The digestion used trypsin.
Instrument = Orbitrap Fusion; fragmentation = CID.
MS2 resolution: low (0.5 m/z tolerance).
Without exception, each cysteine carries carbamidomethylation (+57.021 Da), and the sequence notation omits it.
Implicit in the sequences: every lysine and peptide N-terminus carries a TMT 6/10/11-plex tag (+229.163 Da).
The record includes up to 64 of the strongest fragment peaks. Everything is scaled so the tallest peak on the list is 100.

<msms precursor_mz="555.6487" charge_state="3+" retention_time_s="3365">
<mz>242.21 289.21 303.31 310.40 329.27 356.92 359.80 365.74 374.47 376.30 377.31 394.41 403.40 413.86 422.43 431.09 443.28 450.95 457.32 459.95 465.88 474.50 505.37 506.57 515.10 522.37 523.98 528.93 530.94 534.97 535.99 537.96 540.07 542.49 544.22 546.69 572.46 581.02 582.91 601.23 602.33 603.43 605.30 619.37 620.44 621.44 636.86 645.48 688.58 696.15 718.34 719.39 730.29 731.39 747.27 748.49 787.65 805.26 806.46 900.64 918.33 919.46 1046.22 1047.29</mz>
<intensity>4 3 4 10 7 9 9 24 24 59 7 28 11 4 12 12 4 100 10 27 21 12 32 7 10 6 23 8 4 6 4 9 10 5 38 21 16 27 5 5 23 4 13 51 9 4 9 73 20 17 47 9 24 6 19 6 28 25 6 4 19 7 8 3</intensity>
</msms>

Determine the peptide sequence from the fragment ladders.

With a charge of 3+, the precursor at m/z 555.6487 amounts to 1663.924 Da as a neutral molecule.

The y-ion series, read from the C-terminus, with a start of 19.018 (water plus a proton):
y1 376.30: +357.28 = K(+229.16)
y2 505.37: +129.07 = E
y3 619.37: +114.00 = N
y4 747.27: +127.90 = Q
Delta mass, final y ion to intact peptide (MH+): 917.66 = an unread stretch

With a proton (1.007) as the starting point, the b ladder from the N-terminus reads:
b ion 605.30: +604.29 = an unread stretch
b ion 718.34: +113.04 = L/I
b ion 805.26: +86.92 = S
b ion 918.33: +113.07 = L/I

What the steps support is (604.29 Da)LSLQNEK; they leave the rest open. Mass does not tell L from I, so L stands for either.

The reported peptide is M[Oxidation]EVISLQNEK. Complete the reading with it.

[TMT6plex]-M[Oxidation]EV accounts for the 604.29 gap (calc. 604.309).
Total: 1663.922 Da calculated, 1663.924 Da from the precursor.

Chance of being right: 0.99
Peak labels: y3(2+) at 310.40 | y4(2+) at 374.47 | y1 at 376.30 | b5-H2O(2+) at 394.41 | b5(2+) at 403.40 | y5(2+) at 431.09 | b6-H2O(2+) at 450.95 | b6(2+) at 459.95 | y6(2+) at 474.50 | y2 at 505.37 | b7(2+) at 523.98 | y7(2+) at 530.94 | b8(2+) at 581.02 | y3-H2O at 601.23 | y3-NH3 at 602.33 | y3-NH3 isotope at 603.43 | b3 at 605.30 | y3 at 619.37 | y3 isotope at 620.44 | b9(2+) at 645.48 | b4 at 718.34 | b4 isotope at 719.39 | y4-NH3 at 730.29 | y4-NH3 isotope at 731.39 | y4 at 747.27 | b5 at 805.26 | b5 isotope at 806.46 | b6 at 918.33 | b6 isotope at 919.46